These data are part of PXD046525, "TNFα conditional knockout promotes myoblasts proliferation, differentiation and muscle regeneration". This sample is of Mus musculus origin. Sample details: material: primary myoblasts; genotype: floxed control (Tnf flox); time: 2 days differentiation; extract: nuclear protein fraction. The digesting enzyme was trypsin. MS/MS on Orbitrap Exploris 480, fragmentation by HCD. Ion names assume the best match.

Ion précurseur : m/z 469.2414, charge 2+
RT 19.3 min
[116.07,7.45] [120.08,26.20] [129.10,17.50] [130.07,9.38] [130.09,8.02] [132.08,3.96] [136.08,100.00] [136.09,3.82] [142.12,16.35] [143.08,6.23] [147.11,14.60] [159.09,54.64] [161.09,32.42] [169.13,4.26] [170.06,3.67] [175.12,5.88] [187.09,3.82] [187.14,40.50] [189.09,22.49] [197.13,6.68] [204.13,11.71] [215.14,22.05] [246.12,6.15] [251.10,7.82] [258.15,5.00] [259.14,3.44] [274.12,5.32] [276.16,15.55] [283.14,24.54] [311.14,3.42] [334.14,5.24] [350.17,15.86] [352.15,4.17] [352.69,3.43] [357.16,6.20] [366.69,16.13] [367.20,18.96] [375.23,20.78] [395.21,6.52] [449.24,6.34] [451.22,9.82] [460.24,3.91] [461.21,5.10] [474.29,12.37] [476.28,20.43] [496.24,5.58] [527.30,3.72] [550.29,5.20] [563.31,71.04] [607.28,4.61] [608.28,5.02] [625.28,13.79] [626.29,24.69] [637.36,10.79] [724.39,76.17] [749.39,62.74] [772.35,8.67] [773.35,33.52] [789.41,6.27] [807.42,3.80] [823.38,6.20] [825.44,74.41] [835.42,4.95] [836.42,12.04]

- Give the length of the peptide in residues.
  Residue count: 8.

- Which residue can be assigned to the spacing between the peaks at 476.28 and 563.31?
  Observed difference: 87.03. Matching residue: serine (S). Residue mass: 87.03.

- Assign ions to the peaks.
  immonium W at 159.09, a_2+ at 161.09, y_1+ at 175.12, b_2+ at 189.09, y_2-NH3+ at 259.14, b_3-H2O+ at 357.16, y_6-NH3++ at 366.69, parent-H2O++ at 460.24, y_4+ at 476.28, y_5+ at 563.31, y_6+ at 749.39, y_7+ at 836.42

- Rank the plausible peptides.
  #1 TSWSTVTR | 99%
Probably mixed in: ITSYVVEK (2+, m/z 469.76): y_1+ at 147.11, b_2+ at 215.14, y_2+ at 276.16, y_4+ at 474.29, y_5+ at 637.36, y_6+ at 724.39, y_7+ at 825.44